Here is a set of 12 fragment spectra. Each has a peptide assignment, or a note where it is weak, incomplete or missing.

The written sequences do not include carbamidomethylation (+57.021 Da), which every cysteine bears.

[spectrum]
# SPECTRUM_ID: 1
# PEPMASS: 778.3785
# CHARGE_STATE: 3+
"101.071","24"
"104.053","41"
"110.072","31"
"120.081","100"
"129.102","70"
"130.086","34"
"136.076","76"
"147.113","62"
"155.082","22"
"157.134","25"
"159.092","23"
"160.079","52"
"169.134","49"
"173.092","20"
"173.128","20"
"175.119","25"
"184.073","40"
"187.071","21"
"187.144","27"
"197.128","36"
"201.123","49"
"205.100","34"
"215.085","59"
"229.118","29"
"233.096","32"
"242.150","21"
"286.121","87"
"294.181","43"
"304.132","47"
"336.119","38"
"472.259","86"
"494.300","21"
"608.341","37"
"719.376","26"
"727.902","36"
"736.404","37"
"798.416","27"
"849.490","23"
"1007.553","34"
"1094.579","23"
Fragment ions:
y1 +K	147.113
y2 +F	294.181
y4 +SL	494.300
y5 +N	608.341
y6 +Q	736.404
y7 +L	849.490
y9 +GT	1007.553
y10 +S	1094.579
b2 +MT	233.096
b3 +A	304.132
y1-H2O	129.102
y1-NH3	130.086
y6-NH3	719.376
b2-H2O	215.085
b3-H2O	286.121
a2	205.100
internal-TA-H2O	155.082
internal-TA	173.092
internal-SL-CO	173.128
internal-DA	187.071
internal-SL	201.123
internal-DI	229.118
internal-LQ	242.150
internal-GYD	336.119
Imm-Q	101.071
Imm-M	104.053
Imm-F	120.081
Imm-Y	136.076
Putative peptide: MTALGYDIDATSSGTLQNSLFK - probable, 90%
Chemical formula: C101H161N25O36S | Mass error: -5.1 ppm | Organism: Neurospora crassa | Neutral mass: 2332.114 Da

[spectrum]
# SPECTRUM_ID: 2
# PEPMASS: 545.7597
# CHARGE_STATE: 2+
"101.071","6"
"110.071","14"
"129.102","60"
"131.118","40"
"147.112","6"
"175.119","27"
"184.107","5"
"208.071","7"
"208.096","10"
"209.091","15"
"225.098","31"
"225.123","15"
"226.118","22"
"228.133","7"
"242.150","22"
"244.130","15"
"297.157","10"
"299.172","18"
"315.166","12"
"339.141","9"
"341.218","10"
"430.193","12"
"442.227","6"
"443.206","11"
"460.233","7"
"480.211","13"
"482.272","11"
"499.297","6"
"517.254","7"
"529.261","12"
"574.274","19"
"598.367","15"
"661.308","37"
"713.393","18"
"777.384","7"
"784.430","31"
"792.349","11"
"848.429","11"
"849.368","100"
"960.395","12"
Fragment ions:
y1 +R	175.119
y4 +PGM	460.233
y7 +SGG	661.308
y8 +M	792.349
y9 +G	849.368
b2 +LQ	242.150
b3 +G	299.172
y4-NH3	443.206
y10-NH3	960.395
y10-H2O++	480.211
b2-NH3	225.123
Imm-Q	101.071
Putative peptide: LQGMSGGPGMR - confident, 99%
Chemical formula: C43H75N15O14S2 | Mass error: -1.0 ppm | Organism: Neurospora crassa | Neutral mass: 1089.505 Da

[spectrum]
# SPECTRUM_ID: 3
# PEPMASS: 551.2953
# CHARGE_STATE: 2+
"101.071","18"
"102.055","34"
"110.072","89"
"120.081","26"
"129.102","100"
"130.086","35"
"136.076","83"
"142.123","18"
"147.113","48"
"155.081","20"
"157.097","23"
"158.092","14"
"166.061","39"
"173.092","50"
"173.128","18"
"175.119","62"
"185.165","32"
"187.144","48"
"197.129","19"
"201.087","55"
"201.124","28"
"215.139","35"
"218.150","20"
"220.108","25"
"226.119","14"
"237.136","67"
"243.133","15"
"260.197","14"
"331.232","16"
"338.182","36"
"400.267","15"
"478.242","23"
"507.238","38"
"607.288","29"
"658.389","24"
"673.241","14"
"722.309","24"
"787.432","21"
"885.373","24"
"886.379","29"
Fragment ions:
y1 +K	147.113
y2 +L	260.197
y3 +A	331.232
y1-H2O	129.102
y1-NH3	130.086
a2	157.097
Imm-Q	101.071
Imm-E	102.055
Putative peptide: SPQEVTEALK - probable, 90%
Chemical formula: C47H80N12O18 | Mass error: +4.3 ppm | Organism: Neurospora crassa | Neutral mass: 1100.576 Da

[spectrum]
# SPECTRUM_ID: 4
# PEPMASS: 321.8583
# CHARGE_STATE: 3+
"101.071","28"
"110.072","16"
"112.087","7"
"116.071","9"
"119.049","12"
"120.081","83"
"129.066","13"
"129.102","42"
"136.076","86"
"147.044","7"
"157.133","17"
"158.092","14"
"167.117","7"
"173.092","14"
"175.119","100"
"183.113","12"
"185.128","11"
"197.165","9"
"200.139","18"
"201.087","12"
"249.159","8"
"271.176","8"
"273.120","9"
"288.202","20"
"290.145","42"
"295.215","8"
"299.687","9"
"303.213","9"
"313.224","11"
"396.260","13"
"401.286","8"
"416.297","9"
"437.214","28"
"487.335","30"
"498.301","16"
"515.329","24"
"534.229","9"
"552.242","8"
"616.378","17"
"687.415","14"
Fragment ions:
y1 +R	175.119
y2 +K	303.213
y3 +L	416.297
y4 +A	487.335
y5 +E	616.378
y6 +A	687.415
y1-NH3	158.092
y3-NH3++	200.139
y5-H2O++	299.687
a2	249.159
internal-ALK	313.224
Imm-R-NH3	112.087
Imm-Y	136.076
Putative peptide: YLAEALKR - confident, 99%
Chemical formula: C44H74N12O12 | Mass error: -1.9 ppm | Organism: Neurospora crassa | Neutral mass: 962.553 Da

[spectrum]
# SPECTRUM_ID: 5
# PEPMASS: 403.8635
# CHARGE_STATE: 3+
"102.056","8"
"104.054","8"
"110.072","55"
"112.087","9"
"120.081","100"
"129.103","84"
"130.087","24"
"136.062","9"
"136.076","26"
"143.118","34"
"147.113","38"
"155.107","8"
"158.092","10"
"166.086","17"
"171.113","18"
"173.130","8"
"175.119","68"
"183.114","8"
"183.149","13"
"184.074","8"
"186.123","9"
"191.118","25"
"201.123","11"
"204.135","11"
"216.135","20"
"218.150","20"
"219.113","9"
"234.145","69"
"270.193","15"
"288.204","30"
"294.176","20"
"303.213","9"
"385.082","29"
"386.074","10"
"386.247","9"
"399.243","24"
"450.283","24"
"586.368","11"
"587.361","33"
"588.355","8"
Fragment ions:
y1 +R	175.119
y2 +K	303.213
y3 +F	450.283
y4++ +H	294.176
y6++ +PL	399.243
y1-NH3	158.092
Imm-H	110.072
Imm-R-NH3	112.087
Imm-F	120.081
Putative peptide: GSST(+79.97)PLHFKR - possible, 40% or GS(+79.97)STPLHFKR - unlikely, 35% or GSS(+79.97)TPLHFKR - unlikely, 25%
The site of the modification is ambiguous.
Organism: Neurospora crassa | Neutral mass: 1208.569 Da

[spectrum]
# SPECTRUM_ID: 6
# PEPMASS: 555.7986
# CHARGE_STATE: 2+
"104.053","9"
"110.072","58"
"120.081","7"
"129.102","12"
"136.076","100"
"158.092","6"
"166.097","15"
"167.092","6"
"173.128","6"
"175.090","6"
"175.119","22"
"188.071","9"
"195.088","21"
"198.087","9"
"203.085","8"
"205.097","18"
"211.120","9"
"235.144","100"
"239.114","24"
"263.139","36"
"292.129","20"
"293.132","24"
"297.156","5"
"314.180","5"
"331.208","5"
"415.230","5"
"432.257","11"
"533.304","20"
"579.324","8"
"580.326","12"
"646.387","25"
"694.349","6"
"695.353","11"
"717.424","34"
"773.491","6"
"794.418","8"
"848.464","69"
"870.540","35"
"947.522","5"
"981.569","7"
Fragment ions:
y1 +R	175.119
y3 +GV	331.208
y4 +T	432.257
y5 +T	533.304
y6 +L	646.387
y7 +A	717.424
y8 +M	848.464
b2 +YV	263.139
y1-NH3	158.092
y3-NH3	314.180
y4-NH3	415.230
a2	235.144
internal-MA-CO	175.090
internal-MA	203.085
Imm-M	104.053
Imm-Y	136.076
Putative peptide: YVMALTTGVR - probable, 90%
Chemical formula: C49H83N13O14S | Mass error: -6.9 ppm | Organism: Neurospora crassa | Neutral mass: 1109.583 Da

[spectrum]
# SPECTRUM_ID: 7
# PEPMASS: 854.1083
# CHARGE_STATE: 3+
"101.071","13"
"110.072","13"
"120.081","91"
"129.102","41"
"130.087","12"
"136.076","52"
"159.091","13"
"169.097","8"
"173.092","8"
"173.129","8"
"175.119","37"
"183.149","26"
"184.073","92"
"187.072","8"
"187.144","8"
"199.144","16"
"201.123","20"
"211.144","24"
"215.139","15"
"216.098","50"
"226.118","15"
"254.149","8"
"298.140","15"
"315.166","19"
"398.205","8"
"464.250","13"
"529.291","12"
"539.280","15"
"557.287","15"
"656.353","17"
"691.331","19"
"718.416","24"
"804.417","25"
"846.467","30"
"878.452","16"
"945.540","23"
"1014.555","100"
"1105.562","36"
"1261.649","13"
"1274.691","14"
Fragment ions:
y1 +R	175.119
y6	691.331
y7 +L	804.417
y9 +PL	1014.555
y11 +FL	1274.691
b2 +TN	216.098
b3 +V	315.166
b3-NH3	298.140
b8-H2O	878.452
internal-SI-CO	173.129
internal-LP-CO	183.149
internal-SI	201.123
internal-LP	211.144
Imm-Q	101.071
Imm-F	120.081
Imm-Y	136.076
Putative peptide: TNVASIYFMTSAFLPLLQASTER - probable, 90%
Chemical formula: C116H182N28O35S | Mass error: -0.5 ppm | Organism: Neurospora crassa | Neutral mass: 2559.303 Da

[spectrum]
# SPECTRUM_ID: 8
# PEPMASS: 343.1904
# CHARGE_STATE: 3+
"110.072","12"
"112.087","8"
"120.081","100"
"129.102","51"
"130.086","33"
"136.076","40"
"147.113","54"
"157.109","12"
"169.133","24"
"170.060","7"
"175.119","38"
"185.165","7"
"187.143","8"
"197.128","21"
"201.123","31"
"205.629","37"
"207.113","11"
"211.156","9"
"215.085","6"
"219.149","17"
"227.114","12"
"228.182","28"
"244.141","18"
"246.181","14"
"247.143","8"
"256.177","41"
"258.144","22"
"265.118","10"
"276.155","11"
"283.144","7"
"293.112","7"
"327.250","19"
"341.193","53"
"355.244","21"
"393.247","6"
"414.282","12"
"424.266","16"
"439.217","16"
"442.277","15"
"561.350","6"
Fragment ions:
y1 +K	147.113
y2 +E	276.155
y3 +Y	439.217
b2 +RV	256.177
b3 +V	355.244
b4 +S	442.277
y1-H2O	129.102
y1-NH3	130.086
y2-H2O	258.144
b2-NH3++	120.081
b4-H2O	424.266
a2	228.182
a3	327.250
a4	414.282
internal-YE-CO	265.118
internal-YE	293.112
Imm-R-NH3	112.087
Imm-Y	136.076
Putative peptide: RVVSFYEK - confident, 99%
Chemical formula: C48H74N12O13 | Mass error: -0.4 ppm | Organism: Neurospora crassa | Neutral mass: 1026.549 Da

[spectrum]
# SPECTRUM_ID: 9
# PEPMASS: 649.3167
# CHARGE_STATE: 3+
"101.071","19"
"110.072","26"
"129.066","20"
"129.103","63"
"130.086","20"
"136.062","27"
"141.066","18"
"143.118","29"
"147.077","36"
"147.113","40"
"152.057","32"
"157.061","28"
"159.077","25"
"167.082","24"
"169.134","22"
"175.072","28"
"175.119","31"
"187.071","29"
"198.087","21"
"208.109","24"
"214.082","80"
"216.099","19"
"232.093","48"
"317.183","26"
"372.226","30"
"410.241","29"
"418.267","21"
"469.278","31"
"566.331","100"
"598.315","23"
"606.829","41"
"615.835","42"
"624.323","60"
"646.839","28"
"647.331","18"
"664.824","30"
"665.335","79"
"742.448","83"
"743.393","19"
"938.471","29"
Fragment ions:
y1 +K	147.113
y4 +PGA	372.226
y5 +P	469.278
y6 +P	566.331
y13++	664.824
b2 +SS	175.072
b3 +G	232.093
y1-H2O	129.103
y1-NH3	130.086
y13-H3PO4++	615.835
b2-H2O	157.061
b3-H2O	214.082
a2	147.077
Putative peptide: SSGLSSVPASRPSS(+79.97)PPPGAK - possible, 60% or SSGLSSVPASRPS(+79.97)SPPPGAK - unlikely, 15% or SSGLSSVPAS(+79.97)RPSSPPPGAK - unlikely, 10%
The site of the modification is ambiguous.
Organism: Neurospora crassa | Neutral mass: 1944.928 Da

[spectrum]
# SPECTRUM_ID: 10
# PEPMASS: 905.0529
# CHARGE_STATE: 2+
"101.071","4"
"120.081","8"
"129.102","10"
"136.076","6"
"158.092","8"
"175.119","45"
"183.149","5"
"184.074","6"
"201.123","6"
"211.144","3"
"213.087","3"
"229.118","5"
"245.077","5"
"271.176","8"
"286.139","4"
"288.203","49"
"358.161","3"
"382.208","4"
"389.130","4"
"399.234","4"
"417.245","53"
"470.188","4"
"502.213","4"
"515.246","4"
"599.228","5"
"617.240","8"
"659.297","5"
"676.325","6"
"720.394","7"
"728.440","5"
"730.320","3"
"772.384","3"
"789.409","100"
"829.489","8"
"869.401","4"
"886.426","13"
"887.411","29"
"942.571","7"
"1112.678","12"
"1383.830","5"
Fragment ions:
y1 +R	175.119
y2 +I	288.203
y8	728.440
y9 +T	829.489
y10 +L	942.571
y12 +GL	1112.678
y15 +GTL	1383.830
y1-NH3	158.092
y2-NH3	271.176
Putative peptide: LGVGVGTLGLLTGAAAGIIR - probable, 90%
Chemical formula: C81H145N23O23 | Mass error: +1.6 ppm | Organism: Neurospora crassa | Neutral mass: 1808.091 Da

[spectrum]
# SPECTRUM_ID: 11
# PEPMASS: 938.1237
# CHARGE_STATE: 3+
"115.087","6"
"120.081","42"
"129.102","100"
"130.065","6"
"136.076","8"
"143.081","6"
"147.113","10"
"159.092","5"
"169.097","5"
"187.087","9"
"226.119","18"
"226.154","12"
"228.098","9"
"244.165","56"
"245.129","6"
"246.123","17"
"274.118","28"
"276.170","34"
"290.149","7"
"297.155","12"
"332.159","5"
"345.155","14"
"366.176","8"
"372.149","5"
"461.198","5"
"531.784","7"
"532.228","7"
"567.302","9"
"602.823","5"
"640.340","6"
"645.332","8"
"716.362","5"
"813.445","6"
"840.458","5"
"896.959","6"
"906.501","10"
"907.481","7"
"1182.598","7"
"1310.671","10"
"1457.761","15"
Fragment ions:
y1 +K	147.113
y2 +P	244.165
y6	640.340
y8 +SL	840.458
y12	1182.598
y14 +GA	1310.671
y19++	896.959
b2 +SW	274.118
b3 +A	345.155
y1-H2O	129.102
y2-H2O	226.154
a2	246.123
internal-PQA	297.155
internal-AAND	372.149
Imm-F	120.081
Imm-W	159.092
Putative peptide: SWAANDIDFPQASVGAGGIDSLHSATPK - probable, 90%
Chemical formula: C123H186N34O42 | Mass error: +1.0 ppm | Organism: Neurospora crassa | Neutral mass: 2811.349 Da

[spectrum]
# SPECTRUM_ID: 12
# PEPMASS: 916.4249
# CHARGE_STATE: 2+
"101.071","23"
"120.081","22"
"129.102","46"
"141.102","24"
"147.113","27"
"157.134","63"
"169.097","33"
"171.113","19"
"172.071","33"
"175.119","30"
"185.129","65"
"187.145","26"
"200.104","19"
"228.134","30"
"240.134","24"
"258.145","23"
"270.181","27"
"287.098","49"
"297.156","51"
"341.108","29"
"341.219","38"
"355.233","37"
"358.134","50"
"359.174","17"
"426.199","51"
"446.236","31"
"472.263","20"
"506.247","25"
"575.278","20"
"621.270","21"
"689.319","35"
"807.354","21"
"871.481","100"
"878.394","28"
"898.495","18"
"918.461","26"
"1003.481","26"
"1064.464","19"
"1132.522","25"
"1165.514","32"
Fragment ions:
y1 +K	147.113
y4 +TEE	506.247
y5 +D	621.270
y6 +W	807.354
y7 +A	878.394
y8 +W	1064.464
y9 +T	1165.514
b3 +AAP	240.134
y1-H2O	129.102
y2-H2O	258.145
Imm-Q	101.071
Putative peptide: AAPAQEVTWAWDTEEK - confident, 99%
Chemical formula: C82H118N20O28 | Mass error: -3.9 ppm | Organism: Neurospora crassa | Neutral mass: 1830.835 Da

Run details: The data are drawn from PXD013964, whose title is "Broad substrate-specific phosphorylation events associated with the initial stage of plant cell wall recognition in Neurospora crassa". The sample under study is from Neurospora crassa. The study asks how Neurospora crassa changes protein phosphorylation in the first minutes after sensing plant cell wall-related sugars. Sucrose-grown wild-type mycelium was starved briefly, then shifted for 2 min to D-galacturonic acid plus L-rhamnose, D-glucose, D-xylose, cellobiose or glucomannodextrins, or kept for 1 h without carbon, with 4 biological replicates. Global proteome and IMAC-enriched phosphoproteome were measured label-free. Peptides were produced with trypsin as the protease. Which instrument? Q Exactive.